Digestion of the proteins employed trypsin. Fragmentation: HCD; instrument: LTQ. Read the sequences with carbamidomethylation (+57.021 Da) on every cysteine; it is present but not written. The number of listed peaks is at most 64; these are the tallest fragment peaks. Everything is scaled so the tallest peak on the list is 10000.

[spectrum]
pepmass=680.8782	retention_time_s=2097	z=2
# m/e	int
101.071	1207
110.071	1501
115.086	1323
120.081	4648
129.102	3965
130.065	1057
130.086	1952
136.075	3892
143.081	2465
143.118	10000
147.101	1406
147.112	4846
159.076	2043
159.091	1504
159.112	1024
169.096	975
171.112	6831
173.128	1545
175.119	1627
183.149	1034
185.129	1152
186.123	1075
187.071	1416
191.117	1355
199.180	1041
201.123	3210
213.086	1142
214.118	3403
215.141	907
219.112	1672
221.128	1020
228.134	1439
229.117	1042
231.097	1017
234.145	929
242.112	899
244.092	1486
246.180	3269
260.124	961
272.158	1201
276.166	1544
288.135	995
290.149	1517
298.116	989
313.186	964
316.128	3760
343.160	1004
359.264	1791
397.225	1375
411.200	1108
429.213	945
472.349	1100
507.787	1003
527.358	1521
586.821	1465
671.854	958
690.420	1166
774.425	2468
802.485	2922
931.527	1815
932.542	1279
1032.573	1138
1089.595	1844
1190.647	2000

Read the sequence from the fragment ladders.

A neutral mass of 1359.742 Da follows from the precursor at m/z 680.8782 with charge 2+.

y ladder (C-terminus first), start = water + proton (19.018):
y1 147.112: +128.094 = K
y2 246.180: +99.068 = V
y3 359.264: +113.084 = L/I
y4 472.349: +113.085 = L/I
y? 802.485: +330.136 = an unread stretch
y? 931.527: +129.042 = E
y? 1032.573: +101.046 = T
y? 1089.595: +57.022 = G
y? 1190.647: +101.052 = T
Remainder from the last y ion to MH+: 170.10 = possibly A + V, or G + L/I

b series read N-terminus first; origin at a proton (1.007):
b2 171.112: +170.105 = possibly A + V, or G + L/I
b3 272.158: +101.046 = T

Partial sequence: <170.105>TGTE<330.136>LLVK. L = Leu or Ile.

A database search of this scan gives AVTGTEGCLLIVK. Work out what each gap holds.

- AV: calculated 170.106, observed 170.105
- GC(+57.02)L: calculated 330.136, observed 330.136
The peptide's calculated mass is 1359.743 Da.

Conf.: 99%
Fragment assignments:
y(1)-H2O 129.10
y(1)-NH3 130.09
a(2) 143.12
y(1) 147.11
b(2) 171.11
int. TGT-H2O 242.11
y(2) 246.18
int. TGT 260.12
b(3) 272.16
y(3) 359.26
y(4) 472.35
y(9)-H2O²⁺ 507.79
y(11)-H2O²⁺ 586.82
y(7) 802.49
y(8) 931.53
y(9) 1032.57
y(10) 1089.60
y(11) 1190.65